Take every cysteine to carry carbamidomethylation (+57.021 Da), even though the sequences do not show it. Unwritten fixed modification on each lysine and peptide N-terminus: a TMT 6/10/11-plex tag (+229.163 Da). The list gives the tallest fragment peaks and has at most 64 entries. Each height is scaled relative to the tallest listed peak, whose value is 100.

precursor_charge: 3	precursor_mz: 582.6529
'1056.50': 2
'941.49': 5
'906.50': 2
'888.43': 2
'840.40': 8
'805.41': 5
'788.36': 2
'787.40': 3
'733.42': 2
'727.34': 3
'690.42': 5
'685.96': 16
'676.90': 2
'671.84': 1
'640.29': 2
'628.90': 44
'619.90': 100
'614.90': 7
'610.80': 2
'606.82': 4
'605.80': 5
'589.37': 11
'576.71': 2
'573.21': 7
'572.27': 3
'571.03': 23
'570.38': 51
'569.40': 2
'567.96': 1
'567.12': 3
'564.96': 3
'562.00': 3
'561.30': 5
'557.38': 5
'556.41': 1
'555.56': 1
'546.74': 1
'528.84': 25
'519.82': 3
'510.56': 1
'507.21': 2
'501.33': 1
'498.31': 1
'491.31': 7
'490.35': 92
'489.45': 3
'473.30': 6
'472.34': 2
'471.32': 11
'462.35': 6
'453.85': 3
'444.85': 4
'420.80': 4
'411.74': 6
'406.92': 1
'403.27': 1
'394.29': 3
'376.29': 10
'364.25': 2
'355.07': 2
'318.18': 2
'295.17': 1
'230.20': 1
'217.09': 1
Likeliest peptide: HSDASLTDTVNK
Conf.: near certain
Close rivals: none
Molecular formula: C68[13C]8H126N18[15N]2O26; Precursor error: +0.4 ppm; Share of listed intensity explained: 79%; Cleavages seen: 7 of 11; From protein: Protein TASOR (TASOR, Q9UK61); Position in protein: 784-795; Protein's organism: Homo sapiens
Fragment ions:
'1056.50': 2 [b_8]
'941.49': 5 [b_7]
'906.50': 2 [y_6]
'888.43': 2 [?]
'840.40': 8 [b_6]
'805.41': 5 [y_5]
'788.36': 2 [y_5-18 isotope]
'787.40': 3 [y_5-18]
'733.42': 2 [?]
'727.34': 3 [b_5]
'690.42': 5 [?]
'685.96': 16 [b_11(2+)]
'676.90': 2 [b_11-18(2+)]
'671.84': 1 [?]
'640.29': 2 [?]
'628.90': 44 [b_10(2+)]
'619.90': 100 [b_10-18(2+)]
'614.90': 7 [?]
'610.80': 2 [?]
'606.82': 4 [?]
'605.80': 5 [?]
'589.37': 11 [y_3]
'576.71': 2 [?]
'573.21': 7 [?]
'572.27': 3 [?]
'571.03': 23 [?]
'570.38': 51 [b_9-18(2+)]
'569.40': 2 [?]
'567.96': 1 [?]
'567.12': 3 [?]
'564.96': 3 [?]
'562.00': 3 [?]
'561.30': 5 [?]
'557.38': 5 [?]
'556.41': 1 [?]
'555.56': 1 [?]
'546.74': 1 [?]
'528.84': 25 [b_8(2+)]
'519.82': 3 [b_8-18(2+)]
'510.56': 1 [?]
'507.21': 2 [?]
'501.33': 1 [?]
'498.31': 1 [?]
'491.31': 7 [y_2 isotope]
'490.35': 92 [y_2]
'489.45': 3 [?]
'473.30': 6 [y_2-17]
'472.34': 2 [?]
'471.32': 11 [b_7(2+)]
'462.35': 6 [b_7-18(2+)]
'453.85': 3 [y_6(2+)]
'444.85': 4 [y_6-18(2+)]
'420.80': 4 [b_6(2+)]
'411.74': 6 [b_6-18(2+)]
'406.92': 1 [?]
'403.27': 1 [?]
'394.29': 3 [?]
'376.29': 10 [y_1]
'364.25': 2 [?]
'355.07': 2 [?]
'318.18': 2 [?]
'295.17': 1 [?]
'230.20': 1 [?]
'217.09': 1 [?]

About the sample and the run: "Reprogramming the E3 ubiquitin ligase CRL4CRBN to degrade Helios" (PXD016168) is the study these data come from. The sample analysed here came from Homo sapiens. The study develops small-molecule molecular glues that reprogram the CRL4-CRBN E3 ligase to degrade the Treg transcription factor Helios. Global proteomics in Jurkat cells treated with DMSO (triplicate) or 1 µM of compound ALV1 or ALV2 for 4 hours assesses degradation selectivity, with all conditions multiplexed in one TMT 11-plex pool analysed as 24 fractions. Conditions of this sample: run type: fraction series; strain: Jurkat; material: cells; health: T-cell acute lymphoblastic leukemia cell line; time: 4 hours; tmt channels: vehicle (DMSO) x3, ALV1 1 µM, ALV2 1 µM; fraction: 5. Digestion protease: trypsin. Fragmentation: CID; instrument: Orbitrap Fusion Lumos. Expect fragment mass errors of up to 0.5 m/z.